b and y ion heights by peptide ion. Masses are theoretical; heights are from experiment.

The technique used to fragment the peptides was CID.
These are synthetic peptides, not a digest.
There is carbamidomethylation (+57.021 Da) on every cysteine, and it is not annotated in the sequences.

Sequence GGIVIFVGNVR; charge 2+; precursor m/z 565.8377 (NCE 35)
691.389; 100% [y6]
445.252; 80% [y4]
686.424; 63% [b7]
804.473; 58% [y7]
544.320; 48% [y5]
440.287; 44% [b5]
537.327; 34% [y10^2+]
327.203; 31% [b4]
388.230; 28% [y3]
587.355; 23% [b6]
743.445; 21% [b8]
228.134; 11% [b3]
903.541; 11% [y8]
452.274; 10% [y8^2+]
274.187; 8% [y2]
956.556; 7% [b10]
857.488; 6% [b9]
508.816; 5% [y9^2+]
175.119; 2% [y1]
346.198; 1% [y6^2+]

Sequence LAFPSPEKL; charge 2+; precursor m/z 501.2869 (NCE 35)
670.377; 100% [y6]
332.197; 43% [b3]
742.377; 36% [b7]
435.740; 12% [b8^2+]
486.292; 7% [y4]
870.472; 7% [b8]
260.197; 5% [y2]
444.745; 5% [y8^2+]
335.692; 4% [y6^2+]
573.324; 4% [y5]
287.166; 3% [y5^2+]
516.282; 3% [b5]
429.250; 1% [b4]
613.334; 1% [b6]

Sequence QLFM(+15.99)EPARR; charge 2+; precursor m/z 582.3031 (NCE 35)
499.310; 100% [y4]
989.487; 43% [b8]
665.296; 29% [b5]
175.119; 14% [y1]
461.732; 14% [y7^2+]
518.274; 14% [y8^2+]

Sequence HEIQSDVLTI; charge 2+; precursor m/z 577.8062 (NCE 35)
512.259; 100% [b9^2+]
560.329; 34% [y5]
922.463; 31% [b8]
233.150; 16% [y2]
809.379; 15% [b7]
461.735; 14% [b8^2+]
346.234; 6% [y3]
1023.511; 4% [b9]
710.310; 3% [b6]
405.193; 2% [b7^2+]
508.251; 2% [b4]
647.361; 2% [y6]
445.302; 1% [y4]

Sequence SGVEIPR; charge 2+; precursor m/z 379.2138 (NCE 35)
514.298; 100% [y4]
307.187; 52% [y5^2+]
244.129; 38% [b3]
272.172; 23% [y2]
373.172; 21% [b4]
385.256; 20% [y3]
486.256; 12% [b5]
613.367; 9% [y5]
145.061; 4% [b2]
335.698; 4% [y6^2+]
175.119; 3% [y1]
670.388; 2% [y6]
583.309; 1% [b6]

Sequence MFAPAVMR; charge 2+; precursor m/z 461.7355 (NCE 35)
573.318; 100% [y5]
644.355; 97% [y6]
350.153; 68% [b3]
279.116; 54% [b2]
791.423; 23% [y7]
322.681; 18% [y6^2+]
287.163; 9% [y5^2+]
476.265; 4% [y4]
306.159; 3% [y2]
405.228; 2% [y3]
617.312; 2% [b6]
396.215; 1% [y7^2+]

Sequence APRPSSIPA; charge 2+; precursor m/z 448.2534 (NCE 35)
709.399; 100% [b7]
187.108; 61% [y2]
403.730; 12% [b8^2+]
355.203; 2% [b7^2+]
412.735; 2% [y8^2+]
325.198; 1% [b3]
596.315; 1% [b6]